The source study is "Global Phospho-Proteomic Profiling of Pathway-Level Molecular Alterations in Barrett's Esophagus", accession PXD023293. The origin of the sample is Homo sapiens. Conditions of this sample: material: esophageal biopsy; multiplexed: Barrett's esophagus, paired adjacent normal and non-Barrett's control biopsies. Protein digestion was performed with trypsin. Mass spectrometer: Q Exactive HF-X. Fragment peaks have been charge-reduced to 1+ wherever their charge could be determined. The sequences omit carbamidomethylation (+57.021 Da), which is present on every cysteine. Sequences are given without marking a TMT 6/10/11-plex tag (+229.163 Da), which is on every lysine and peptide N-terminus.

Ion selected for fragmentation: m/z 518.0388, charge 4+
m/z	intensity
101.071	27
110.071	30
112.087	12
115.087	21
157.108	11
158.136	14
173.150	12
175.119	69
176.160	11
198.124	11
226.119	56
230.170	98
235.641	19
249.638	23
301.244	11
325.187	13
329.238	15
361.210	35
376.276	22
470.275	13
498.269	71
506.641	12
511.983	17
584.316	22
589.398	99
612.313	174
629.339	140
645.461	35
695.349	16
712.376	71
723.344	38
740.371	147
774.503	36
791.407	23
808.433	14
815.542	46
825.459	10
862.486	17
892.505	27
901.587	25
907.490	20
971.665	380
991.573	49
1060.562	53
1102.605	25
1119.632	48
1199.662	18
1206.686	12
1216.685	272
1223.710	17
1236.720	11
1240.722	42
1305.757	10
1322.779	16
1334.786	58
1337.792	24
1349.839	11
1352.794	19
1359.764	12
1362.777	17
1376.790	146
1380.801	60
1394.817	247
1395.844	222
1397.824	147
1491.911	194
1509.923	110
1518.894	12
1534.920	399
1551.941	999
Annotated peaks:
1216.685 y9
612.313 b3
740.371 b4
589.398 y3
230.170 intact tag
498.269 b2
712.376 a4
175.119 y1
1060.562 b7-18
991.573 y7
1119.632 y8
723.344 b4-17
361.210 b1
110.071 imm(H)
892.505 y6
101.071 imm(Q)
1102.605 y8-17
249.638 b2^2
584.316 a3
1199.662 y9-17
470.275 a2
325.187 int PQV
112.087 imm(R-17)
157.108 y1-18
Best hit: MHNQIPQVTSDGKR [0.99]
Elemental formula: C82[13C]8H151N25[15N]2O26S
Matched intensity: 28%
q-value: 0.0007
Protein match: ATP-dependent RNA helicase DDX1 (DDX1, Q92499)
Position in protein: 387-400
Taxon: Homo sapiens